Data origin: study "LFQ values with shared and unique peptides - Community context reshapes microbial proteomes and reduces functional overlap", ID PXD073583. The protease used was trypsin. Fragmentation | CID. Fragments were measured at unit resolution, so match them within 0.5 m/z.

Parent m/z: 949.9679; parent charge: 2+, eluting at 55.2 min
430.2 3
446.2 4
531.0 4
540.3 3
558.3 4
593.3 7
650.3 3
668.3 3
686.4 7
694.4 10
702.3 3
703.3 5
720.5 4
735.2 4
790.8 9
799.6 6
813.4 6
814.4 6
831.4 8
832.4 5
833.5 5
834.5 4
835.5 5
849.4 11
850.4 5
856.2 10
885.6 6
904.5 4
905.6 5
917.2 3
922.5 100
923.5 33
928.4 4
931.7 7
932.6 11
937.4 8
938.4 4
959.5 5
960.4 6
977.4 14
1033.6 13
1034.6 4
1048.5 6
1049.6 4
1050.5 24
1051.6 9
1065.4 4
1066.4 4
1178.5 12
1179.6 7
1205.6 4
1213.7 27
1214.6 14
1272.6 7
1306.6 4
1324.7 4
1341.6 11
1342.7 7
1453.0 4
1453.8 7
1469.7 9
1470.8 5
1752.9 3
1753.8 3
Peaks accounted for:
| m/z | ion |
|---|---|
| 430.2 | b4 |
| 446.2 | y4 |
| 540.3 | b5-H2O |
| 558.3 | b5 |
| 593.3 | y5 |
| 668.3 | b6-H2O |
| 686.4 | b6 |
| 694.4 | y6 |
| 799.6 | y13 2+ |
| 831.4 | b7-H2O |
| 849.4 | b7 |
| 850.4 | b7 13C |
| 856.2 | y14 2+ |
| 904.5 | y8-H2O |
| 922.5 | y8 |
| 923.5 | y8 13C |
| 959.5 | b8-H2O |
| 960.4 | b8-NH3 |
| 977.4 | b8 |
| 1033.6 | y9-NH3 |
| 1034.6 | y9-NH3 13C |
| 1050.5 | y9 |
| 1051.6 | y9 13C |
| 1205.6 | b10 |
| 1213.7 | y10 |
| 1214.6 | y10 13C |
| 1306.6 | b11 |
| 1324.7 | y11-NH3 |
| 1341.6 | y11 |
| 1342.7 | y11 13C |
| 1453.8 | b12 |
| 1469.7 | y12 |
| 1470.8 | y12 13C |
| 1752.9 | b15 |
| 1753.8 | b15 13C |
Peptide call: STLQQQYQPMTFDAIK
Probability correct: 0.99
Backbone bonds with an ion: 11 of 15
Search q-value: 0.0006
Source protein: DNA-directed RNA polymerase subunit beta' (rpoC, A0A1M5ZRN0)
Protein positions: 18-33
Measured neutral mass: 1897.921 Da
Order taken from the database: S1-T2, P9-M10, D13-I15